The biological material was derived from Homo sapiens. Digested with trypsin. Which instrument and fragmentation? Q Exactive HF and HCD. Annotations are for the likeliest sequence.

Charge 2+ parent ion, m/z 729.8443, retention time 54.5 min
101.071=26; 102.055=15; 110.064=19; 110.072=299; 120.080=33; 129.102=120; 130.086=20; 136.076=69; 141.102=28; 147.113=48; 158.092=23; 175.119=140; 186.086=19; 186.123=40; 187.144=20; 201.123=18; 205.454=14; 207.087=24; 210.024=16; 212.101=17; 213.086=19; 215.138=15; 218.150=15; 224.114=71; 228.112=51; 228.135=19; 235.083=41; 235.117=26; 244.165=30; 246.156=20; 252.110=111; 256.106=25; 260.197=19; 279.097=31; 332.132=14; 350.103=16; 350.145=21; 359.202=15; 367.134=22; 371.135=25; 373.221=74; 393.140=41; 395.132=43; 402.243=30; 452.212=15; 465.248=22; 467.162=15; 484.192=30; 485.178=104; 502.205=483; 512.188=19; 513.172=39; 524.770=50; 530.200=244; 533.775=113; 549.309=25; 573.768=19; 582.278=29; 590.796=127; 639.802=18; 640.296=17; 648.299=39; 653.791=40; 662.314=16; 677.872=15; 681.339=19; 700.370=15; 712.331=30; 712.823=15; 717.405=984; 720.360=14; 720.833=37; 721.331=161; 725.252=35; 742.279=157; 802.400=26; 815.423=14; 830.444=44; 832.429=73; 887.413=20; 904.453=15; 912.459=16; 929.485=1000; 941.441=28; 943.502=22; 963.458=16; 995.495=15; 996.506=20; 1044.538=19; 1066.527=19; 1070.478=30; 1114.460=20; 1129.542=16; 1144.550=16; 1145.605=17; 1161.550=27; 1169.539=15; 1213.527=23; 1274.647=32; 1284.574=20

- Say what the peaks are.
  {"y(1)": 175.119, "y(2)": 246.156, "y(4)": 402.243, "y(5)": 549.309, "y(7)": 717.405, "y(7)++": 359.202, "y(8)": 832.429, "y(9)": 929.485, "y(9)++": 465.248, "y(10)++": 533.775, "y(11)++": 590.796, "b(2)": 279.097, "b(3)": 393.140, "b(4)": 530.200, "b(6)": 742.279, "b(10)": 1114.460, "b(11)": 1213.527, "b(12)": 1284.574, "y(1)-NH3": 158.092, "y(7)-NH3": 700.370, "y(9)-NH3": 912.459, "y(10)-H2O++": 524.770, "y(11)-NH3++": 582.278, "y(12)-NH3++": 639.802, "b(4)-H2O": 512.188, "b(4)-NH3": 513.172, "b(6)-NH3": 725.252, "a(4)": 502.205, "precursor-H2O++": 720.833, "precursor-NH3++": 721.331, "PD internal": 213.086, "NH-CO internal": 224.114, "GVA internal": 228.135, "HP internal": 235.117, "NH internal": 252.110, "HPD internal": 350.145, "DNH internal": 367.134, "Imm-H": 110.072, "Imm-F": 120.080, "Imm-Y": 136.076}

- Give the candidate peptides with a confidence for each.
  YDNHPDPAFGVAR (99%)